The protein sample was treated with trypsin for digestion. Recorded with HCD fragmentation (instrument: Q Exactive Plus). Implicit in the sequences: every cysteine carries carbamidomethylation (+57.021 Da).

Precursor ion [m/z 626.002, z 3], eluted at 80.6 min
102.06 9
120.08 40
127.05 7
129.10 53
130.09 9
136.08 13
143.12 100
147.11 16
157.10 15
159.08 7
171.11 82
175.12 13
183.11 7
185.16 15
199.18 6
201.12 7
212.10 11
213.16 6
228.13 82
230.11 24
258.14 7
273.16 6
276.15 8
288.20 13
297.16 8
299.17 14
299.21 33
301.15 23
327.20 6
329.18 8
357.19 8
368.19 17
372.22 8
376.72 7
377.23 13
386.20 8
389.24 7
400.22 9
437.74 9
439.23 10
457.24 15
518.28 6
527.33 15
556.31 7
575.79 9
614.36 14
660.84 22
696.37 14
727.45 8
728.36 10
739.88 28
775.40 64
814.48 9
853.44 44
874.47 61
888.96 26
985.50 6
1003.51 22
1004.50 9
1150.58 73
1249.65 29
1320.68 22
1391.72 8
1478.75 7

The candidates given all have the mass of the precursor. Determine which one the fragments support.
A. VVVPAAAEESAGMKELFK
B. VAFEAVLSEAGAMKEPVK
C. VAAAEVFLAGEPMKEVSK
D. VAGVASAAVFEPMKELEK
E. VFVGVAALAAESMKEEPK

The answer is D.

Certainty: near certain, 99%
Explained peaks:
102.06 Imm-E
120.08 Imm-F
129.10 y1-H2O
130.09 y1-NH3
143.12 a2
147.11 y1
157.10 int(GV)
159.08 int(AS)
171.11 b2
212.10 int(ASA-H2O)
228.13 b3
230.11 int(ASA)
258.14 y2-H2O
276.15 y2
299.17 int(AGVA)
299.21 a4
301.15 int(ASAA)
327.20 b4
329.18 int(VASA)
357.19 int(PMK)
389.24 y3
437.74 y7++
518.28 y4
556.31 b7
575.79 y9++
660.84 y11++
696.37 y12++
728.36 int(PMKELE)
739.88 y13++
775.40 y14++
853.44 y16++
874.47 y7
888.96 y17++
985.50 y8-H2O
1003.51 y8
1150.58 y9
1249.65 y10
1320.68 y11
1391.72 y12
1478.75 y13